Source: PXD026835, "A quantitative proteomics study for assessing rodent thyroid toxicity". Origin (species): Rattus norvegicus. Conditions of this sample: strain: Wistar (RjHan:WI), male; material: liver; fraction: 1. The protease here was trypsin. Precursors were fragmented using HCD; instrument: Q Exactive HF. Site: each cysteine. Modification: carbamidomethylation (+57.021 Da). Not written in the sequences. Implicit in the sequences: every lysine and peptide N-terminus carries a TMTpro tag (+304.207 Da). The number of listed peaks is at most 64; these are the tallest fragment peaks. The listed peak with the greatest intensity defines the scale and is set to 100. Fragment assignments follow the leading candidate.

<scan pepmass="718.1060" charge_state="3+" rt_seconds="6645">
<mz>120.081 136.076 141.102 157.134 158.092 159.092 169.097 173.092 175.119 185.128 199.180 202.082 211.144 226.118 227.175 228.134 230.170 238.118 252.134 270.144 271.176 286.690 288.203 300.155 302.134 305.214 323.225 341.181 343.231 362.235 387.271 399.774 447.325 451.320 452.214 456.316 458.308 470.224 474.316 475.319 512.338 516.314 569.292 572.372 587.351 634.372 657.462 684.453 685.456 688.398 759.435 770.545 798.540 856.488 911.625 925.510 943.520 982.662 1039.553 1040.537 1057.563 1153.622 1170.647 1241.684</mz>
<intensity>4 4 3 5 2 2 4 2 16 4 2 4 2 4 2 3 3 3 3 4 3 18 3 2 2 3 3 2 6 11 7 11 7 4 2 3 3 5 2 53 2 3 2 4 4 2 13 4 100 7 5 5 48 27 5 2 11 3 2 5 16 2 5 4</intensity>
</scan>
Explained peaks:
141.102 → int. PA-28
157.134 → int. LA-28
158.092 → y1-17
169.097 → int. PA
173.092 → int. AT
175.119 → y1
185.128 → int. LA
199.180 → int. LI-28
202.082 → int. NS
211.144 → int. LP
227.175 → int. LI
228.134 → int. IN
252.134 → int. PAT-18
270.144 → int. PAT
271.176 → y2-17
288.203 → y2
300.155 → int. AEV
302.134 → int. TAE
305.214 → intact tag
341.181 → int. PATA
362.235 → b1
387.271 → y3
447.325 → a2
470.224 → int. PATAE
475.319 → b2
516.314 → y4
569.292 → int. PATAEV
572.372 → b3
587.351 → y5
657.462 → a4
685.456 → b4
688.398 → y6
759.435 → y7
770.545 → a5
798.540 → b5
856.488 → y8
911.625 → b6
925.510 → y9-18
943.520 → y9
982.662 → b7
1039.553 → y10-18
1040.537 → y10-17
1057.563 → y10
1153.622 → y11-17
1170.647 → y11
1241.684 → y12
Top candidate: GLPLILAINSPATAEVIR - firm, 99%
Theoretical neutral mass: 2151.2952 Da | Error: +0.5 ppm | From protein: Aldehyde oxidase 3 (Aox3, Q5QE80) | Location: 1290-1307 | Species: Rattus norvegicus | Measured neutral mass: 2151.296 Da